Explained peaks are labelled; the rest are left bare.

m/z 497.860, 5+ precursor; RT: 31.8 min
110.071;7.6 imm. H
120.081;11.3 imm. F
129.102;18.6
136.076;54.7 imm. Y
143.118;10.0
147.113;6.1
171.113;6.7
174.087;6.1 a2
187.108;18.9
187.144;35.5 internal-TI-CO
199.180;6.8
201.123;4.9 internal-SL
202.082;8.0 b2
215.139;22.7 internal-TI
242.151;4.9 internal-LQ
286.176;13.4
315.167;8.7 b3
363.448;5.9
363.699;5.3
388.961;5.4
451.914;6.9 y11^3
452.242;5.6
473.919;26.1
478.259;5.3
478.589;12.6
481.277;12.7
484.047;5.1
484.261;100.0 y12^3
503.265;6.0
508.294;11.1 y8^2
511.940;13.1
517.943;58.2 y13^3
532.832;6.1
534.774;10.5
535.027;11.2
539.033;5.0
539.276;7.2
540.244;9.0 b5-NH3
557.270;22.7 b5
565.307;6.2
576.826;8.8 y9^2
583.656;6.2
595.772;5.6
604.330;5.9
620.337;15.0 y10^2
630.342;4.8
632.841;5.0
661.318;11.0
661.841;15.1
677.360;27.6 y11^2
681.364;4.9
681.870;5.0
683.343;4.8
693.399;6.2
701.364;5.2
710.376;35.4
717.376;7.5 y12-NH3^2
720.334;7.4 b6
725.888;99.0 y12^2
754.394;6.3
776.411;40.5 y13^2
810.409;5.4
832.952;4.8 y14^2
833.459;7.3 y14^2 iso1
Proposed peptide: NSLQNYTITPNSHFHVLTRSR (0.99)
PTMs: none; Molecular formula: C108H169N35O33; Calculated mass: 2484.2622 Da; Share of listed intensity explained: 62%; Bonds covered: 11 of 20; Residues the ladder does not order: N1-S2, Q4-N5, F14-R21

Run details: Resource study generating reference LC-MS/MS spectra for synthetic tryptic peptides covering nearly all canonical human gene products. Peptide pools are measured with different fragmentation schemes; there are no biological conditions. Recorded for this sample: run type: standard. The peptide ions were fragmented by HCD. Material: synthetic peptides.